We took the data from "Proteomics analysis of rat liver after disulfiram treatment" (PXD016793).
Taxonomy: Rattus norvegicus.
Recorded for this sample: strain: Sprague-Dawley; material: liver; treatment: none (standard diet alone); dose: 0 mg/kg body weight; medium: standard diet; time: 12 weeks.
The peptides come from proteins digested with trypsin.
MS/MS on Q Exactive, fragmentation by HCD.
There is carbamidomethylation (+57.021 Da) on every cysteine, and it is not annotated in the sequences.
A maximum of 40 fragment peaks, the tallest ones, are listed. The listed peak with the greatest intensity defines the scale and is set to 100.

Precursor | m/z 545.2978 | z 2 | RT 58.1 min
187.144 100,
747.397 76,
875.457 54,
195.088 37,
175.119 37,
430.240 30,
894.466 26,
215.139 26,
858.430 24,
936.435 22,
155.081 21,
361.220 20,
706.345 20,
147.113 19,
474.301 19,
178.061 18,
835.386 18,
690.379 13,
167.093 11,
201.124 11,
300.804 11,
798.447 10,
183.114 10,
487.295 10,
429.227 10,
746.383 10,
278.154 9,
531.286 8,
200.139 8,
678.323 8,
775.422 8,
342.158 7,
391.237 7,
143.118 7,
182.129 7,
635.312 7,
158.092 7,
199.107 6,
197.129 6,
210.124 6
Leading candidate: TLQGSELSVR
Confidence in the match: 99%
PTMs: none
Chemical formula: C45H80N14O17
Precursor mass error: -1.4 ppm
Explained intensity: 54%
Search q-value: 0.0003
Ions assigned:
187.144 100 (a2),
747.397 76 (y7),
875.457 54 (y8),
195.088 37 (?),
175.119 37 (y1),
430.240 30 (?),
894.466 26 (?),
215.139 26 (b2),
858.430 24 (y8-NH3),
936.435 22 (?),
155.081 21 (?),
361.220 20 (y3),
706.345 20 (?),
147.113 19 (?),
474.301 19 (y4),
178.061 18 (?),
835.386 18 (?),
690.379 13 (y6),
167.093 11 (?),
201.124 11 (int(LS)),
300.804 11 (?),
798.447 10 (?),
183.114 10 (int(LS-H2O)),
487.295 10 (?),
429.227 10 (y8-H2O++),
746.383 10 (?),
278.154 9 (?),
531.286 8 (?),
200.139 8 (?),
678.323 8 (?),
775.422 8 (?),
342.158 7 (?),
391.237 7 (?),
143.118 7 (?),
182.129 7 (?),
635.312 7 (?),
158.092 7 (y1-NH3),
199.107 6 (?),
197.129 6 (b2-H2O),
210.124 6 (?)
Further peaks fit a co-eluting peptide: GPTEADELMK/2 at m/z 545.76, with 147.113 y1, 155.081 b2, 278.154 y2, 391.237 y3, 706.345 y6, 835.386 y7, 936.435 y8